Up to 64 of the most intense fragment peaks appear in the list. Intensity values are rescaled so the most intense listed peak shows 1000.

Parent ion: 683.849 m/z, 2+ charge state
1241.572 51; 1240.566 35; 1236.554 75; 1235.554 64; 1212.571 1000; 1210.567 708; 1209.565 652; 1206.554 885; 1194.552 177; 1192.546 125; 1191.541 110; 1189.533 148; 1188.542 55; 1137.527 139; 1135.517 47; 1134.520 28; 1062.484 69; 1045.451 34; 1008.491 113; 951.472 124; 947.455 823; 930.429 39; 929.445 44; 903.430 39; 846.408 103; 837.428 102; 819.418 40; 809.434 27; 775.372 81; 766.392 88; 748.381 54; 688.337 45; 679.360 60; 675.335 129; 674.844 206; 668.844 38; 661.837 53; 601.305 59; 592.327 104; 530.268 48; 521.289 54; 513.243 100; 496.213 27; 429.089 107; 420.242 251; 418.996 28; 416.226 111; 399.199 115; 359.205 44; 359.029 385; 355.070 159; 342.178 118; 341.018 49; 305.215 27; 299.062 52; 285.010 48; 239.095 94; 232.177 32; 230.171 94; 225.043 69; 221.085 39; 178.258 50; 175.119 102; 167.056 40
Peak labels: 175.12 (y1 +R), 359.21 (y3 +PS), 416.23 (y4 +G), 530.27 (y5 +N), 601.31 (y6 +A), 688.34 (y7 +S), 775.37 (y8 +S), 846.41 (y9 +A), 947.46 (y10 +T), 420.24 (b1 +[TMTpro]-D), 521.29 (b2 +T), 592.33 (b3 +A), 679.36 (b4 +S), 766.39 (b5 +S), 837.43 (b6 +A), 951.47 (b7 +N), 1008.49 (b8 +G), 342.18 (y3-NH3), 399.20 (y4-NH3), 513.24 (y5-NH3), 929.45 (y10-H2O), 930.43 (y10-NH3), 748.38 (b5-H2O), 819.42 (b6-H2O), 809.43 (a6), 674.84 (p-H2O^2), 675.34 (p-NH3^2), 305.22 (whole tag)
Top hit: [TMTpro]-DTASSANGPSR (99%)
PTMs: a TMTpro tag on the N-terminus
Backbone bonds with an ion: 9 of 10
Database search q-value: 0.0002
Organism: Mus musculus
Residues the ladder does not order: P9-S10

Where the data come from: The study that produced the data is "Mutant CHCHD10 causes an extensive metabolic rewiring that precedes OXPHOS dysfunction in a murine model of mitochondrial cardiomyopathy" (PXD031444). Derived from Mus musculus. Heart tissue was minced, homogenized and lysed in 9 M urea, 50 mM Tris pH 8 with phosphatase and protease inhibitors. LC-MS/MS was run on an Orbitrap Fusion Lumos. Protein cleavage by trypsin. Instrument: Orbitrap Fusion Lumos; fragmentation: HCD.